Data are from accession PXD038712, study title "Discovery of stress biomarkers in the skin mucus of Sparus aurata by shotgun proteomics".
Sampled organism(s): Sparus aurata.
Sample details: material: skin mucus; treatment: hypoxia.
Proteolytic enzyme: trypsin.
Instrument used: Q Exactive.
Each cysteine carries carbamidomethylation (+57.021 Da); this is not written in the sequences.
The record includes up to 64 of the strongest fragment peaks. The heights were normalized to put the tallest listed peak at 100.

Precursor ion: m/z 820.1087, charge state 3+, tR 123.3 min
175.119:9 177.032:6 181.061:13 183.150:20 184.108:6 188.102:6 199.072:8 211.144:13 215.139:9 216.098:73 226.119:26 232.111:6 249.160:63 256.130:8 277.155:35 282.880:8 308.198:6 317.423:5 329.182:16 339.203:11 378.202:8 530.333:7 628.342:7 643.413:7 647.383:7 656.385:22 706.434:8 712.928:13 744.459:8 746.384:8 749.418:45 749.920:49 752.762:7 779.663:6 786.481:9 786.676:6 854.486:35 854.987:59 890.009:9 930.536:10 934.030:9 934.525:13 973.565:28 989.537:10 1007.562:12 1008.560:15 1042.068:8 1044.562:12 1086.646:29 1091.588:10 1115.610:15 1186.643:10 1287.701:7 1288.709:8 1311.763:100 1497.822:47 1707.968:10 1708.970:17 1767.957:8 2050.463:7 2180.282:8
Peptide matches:
  YLTSQSAPLPLTAAEEELRQIK [0.90]
Modifications: none | Chemical formula: C109H180N28O36 | Monoisotopic mass: 2457.3115 Da | Precursor mass error: -2.9 ppm | Matched intensity: 43% | Backbone bonds with an ion: 10 of 21
Annotated peaks:
175.119 9 n/a
177.032 6 n/a
181.061 13 n/a
183.150 20 n/a
184.108 6 n/a
188.102 6 n/a
199.072 8 n/a
211.144 13 n/a
215.139 9 n/a
216.098 73 n/a
226.119 26 n/a
232.111 6 n/a
249.160 63 a2
256.130 8 int SAP
277.155 35 b2
282.880 8 n/a
308.198 6 int PLP
317.423 5 n/a
329.182 16 n/a
339.203 11 n/a
378.202 8 b3
530.333 7 n/a
628.342 7 n/a
643.413 7 n/a
647.383 7 n/a
656.385 22 n/a
706.434 8 n/a
712.928 13 n/a
744.459 8 n/a
746.384 8 n/a
749.418 45 y13^2
749.920 49 y13^2+i
752.762 7 n/a
779.663 6 n/a
786.481 9 y6
786.676 6 n/a
854.486 35 y15^2
854.987 59 y15^2+i
890.009 9 y16^2
930.536 10 n/a
934.030 9 n/a
934.525 13 n/a
973.565 28 n/a
989.537 10 n/a
1007.562 12 n/a
1008.560 15 n/a
1042.068 8 n/a
1044.562 12 y8
1086.646 29 n/a
1091.588 10 y20^2
1115.610 15 y9
1186.643 10 y10
1287.701 7 y11
1288.709 8 y11+i
1311.763 100 n/a
1497.822 47 y13
1707.968 10 y15
1708.970 17 y15+i
1767.957 8 n/a
2050.463 7 n/a
2180.282 8 n/a